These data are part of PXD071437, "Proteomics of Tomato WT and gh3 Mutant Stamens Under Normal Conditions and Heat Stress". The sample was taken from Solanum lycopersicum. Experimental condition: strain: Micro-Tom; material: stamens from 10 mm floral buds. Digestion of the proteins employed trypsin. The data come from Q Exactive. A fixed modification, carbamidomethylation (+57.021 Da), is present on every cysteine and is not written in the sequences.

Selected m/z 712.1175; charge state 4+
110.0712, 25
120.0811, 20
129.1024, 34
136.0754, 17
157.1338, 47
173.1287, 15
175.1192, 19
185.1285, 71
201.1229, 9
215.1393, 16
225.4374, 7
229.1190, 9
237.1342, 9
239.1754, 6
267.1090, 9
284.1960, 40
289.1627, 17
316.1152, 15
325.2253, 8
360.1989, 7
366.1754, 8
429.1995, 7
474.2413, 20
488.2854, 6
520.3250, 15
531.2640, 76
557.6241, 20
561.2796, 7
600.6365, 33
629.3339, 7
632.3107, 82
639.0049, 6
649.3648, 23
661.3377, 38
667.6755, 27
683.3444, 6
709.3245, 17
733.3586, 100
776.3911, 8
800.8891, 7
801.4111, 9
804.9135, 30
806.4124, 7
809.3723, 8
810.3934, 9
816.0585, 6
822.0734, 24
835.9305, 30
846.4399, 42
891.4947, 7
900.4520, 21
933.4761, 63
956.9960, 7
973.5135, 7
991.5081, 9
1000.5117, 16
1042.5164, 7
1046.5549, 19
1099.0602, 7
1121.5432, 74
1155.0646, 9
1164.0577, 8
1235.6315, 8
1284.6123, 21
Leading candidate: ALVVHELEDDLGKGGHELSLTTGNAGGR - very strong, 99%
Mods: none
Chemical formula: C120H197N37O43
Calculated mass: 2844.4366 Da
Mass error: +1.5 ppm
Matched intensity: 73%
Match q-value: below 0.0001
Residues whose order the peaks leave open: A1-L2, V4-H5, G12-H16
Ion assignments: 110.07: imm H, 157.13: a2, 173.13: int LS-CO, 175.12: y1, 185.13: b2, 201.12: int LS, 215.14: int LT, 229.12: int DL, 237.13: int VH, 267.11: int HE, 284.20: b3, 289.16: y3, 360.20: y4, 366.18: int VHE, 474.24: y5, 520.33: b5, 531.26: y6, 557.62: b16³⁺, 561.28: b10²⁺, 600.64: b17³⁺, 632.31: y7, 649.36: b6, 733.36: y8, 806.41: y17²⁺, 835.93: b16²⁺, 846.44: y9, 891.49: b8, 900.45: b17²⁺, 933.48: y10, 957.00: b18²⁺, 991.51: b19-H2O²⁺, 1000.51: b19²⁺, 1042.52: y21²⁺, 1046.55: y11, 1099.06: y22²⁺, 1121.54: b10, 1155.06: y23-NH3²⁺